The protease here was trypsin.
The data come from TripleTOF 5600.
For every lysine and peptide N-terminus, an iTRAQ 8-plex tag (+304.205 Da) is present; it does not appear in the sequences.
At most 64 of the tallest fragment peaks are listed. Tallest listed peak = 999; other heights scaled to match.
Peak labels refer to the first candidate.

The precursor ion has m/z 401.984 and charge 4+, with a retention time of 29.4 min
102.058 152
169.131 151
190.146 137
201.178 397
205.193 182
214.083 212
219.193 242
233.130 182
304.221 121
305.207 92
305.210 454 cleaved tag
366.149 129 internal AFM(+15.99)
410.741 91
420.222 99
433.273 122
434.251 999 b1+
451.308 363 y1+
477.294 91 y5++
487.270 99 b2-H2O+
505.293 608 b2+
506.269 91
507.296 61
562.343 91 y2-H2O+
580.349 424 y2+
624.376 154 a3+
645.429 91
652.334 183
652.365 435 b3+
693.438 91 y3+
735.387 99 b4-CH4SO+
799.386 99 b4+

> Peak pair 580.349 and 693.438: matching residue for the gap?
Spacing 113.089 -> leucine or isoleucine (L/I), residue mass 113.084.

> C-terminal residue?
The residue is lysine (K).

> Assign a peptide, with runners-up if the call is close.
EAFM(+15.99)IIEK
Est. probability: 0.99